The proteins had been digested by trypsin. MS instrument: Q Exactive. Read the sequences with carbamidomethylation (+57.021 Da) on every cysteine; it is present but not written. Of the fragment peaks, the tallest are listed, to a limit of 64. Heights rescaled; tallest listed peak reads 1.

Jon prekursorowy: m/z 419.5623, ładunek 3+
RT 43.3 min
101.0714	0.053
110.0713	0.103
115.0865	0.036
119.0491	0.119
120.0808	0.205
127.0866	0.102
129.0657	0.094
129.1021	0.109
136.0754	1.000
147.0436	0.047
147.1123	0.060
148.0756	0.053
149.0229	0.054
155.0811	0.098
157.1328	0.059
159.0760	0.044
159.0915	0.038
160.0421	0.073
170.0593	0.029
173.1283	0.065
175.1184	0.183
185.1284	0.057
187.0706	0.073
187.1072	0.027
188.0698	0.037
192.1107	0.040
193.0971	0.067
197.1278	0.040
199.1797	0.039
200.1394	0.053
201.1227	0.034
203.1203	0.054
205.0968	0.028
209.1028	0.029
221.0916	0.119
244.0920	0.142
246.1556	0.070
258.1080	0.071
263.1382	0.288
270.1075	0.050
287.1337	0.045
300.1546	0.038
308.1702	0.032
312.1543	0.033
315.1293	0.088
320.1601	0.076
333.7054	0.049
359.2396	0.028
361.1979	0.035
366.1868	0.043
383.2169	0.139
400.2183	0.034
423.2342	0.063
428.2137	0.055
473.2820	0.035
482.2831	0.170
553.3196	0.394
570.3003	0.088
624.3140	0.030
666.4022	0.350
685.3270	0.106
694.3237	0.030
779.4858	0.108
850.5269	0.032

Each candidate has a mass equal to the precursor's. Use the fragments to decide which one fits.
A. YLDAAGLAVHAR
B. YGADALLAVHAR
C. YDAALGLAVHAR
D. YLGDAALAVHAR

Answer B: YGADALLAVHAR. Per candidate, the matched b and y ions number 8 for A, 11 for B, 8 for C and 8 for D.

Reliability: 99%
Assignments:
y1: 175.1184
y2: 246.1556
y3: 383.2169
y3^2+: 192.1107
y4: 482.2831
y5: 553.3196
y6: 666.4022
y6^2+: 333.7054
y7: 779.4858
y8: 850.5269
b2: 221.0916
y3-NH3: 366.1868
a2: 193.0971
int GA-CO: 101.0714
int GA: 129.0657
int AL-CO: 157.1328
int AD-CO: 159.0760
int AL: 185.1284
int AD: 187.0706
int HA: 209.1028
int GAD: 244.0920
int ADA: 258.1080
int DAL: 300.1546
int AVH: 308.1702
int GADA: 315.1293
immonium H: 110.0713
immonium Y: 136.0754